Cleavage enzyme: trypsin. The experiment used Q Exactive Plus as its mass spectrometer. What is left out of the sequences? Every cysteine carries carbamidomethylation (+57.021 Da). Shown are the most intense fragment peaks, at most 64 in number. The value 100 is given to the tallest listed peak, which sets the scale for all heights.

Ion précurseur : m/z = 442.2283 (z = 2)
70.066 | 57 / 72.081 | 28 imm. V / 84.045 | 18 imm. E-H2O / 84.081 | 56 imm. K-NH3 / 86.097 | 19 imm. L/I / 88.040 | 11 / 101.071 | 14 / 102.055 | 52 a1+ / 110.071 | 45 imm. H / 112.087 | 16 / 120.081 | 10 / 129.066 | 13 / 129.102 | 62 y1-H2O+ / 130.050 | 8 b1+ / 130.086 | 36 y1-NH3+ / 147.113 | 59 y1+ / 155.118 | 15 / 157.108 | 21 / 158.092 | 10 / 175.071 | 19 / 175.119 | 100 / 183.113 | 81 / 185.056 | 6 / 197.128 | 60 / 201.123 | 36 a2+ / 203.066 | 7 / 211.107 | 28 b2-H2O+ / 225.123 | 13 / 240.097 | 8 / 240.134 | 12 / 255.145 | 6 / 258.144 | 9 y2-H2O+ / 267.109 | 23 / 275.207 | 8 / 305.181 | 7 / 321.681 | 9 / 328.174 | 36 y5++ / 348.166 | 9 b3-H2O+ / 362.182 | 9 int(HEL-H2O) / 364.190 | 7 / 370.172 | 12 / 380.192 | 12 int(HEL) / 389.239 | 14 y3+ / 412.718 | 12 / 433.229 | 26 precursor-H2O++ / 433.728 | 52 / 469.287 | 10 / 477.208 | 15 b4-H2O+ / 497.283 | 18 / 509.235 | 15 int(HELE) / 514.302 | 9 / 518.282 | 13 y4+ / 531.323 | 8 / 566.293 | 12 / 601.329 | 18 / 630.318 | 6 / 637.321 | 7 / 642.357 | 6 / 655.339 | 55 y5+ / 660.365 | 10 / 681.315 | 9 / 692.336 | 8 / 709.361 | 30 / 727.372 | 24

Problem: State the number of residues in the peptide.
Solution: The peptide has 7 residues.

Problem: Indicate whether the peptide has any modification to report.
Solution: Yes, this peptide has acetylation on the N-terminus.

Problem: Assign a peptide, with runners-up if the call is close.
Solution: [Acetyl]-SVHELEK (highly likely, 85%)

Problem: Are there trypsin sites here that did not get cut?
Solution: No, none.

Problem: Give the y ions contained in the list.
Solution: y1, y3, y4 and y5.

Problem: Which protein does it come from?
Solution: Myosin-9 (Myh9, Q8VDD5), residues 1519 to 1525.

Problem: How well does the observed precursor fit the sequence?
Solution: By calculation the m/z is 442.2296, which means an error of -3.0 ppm.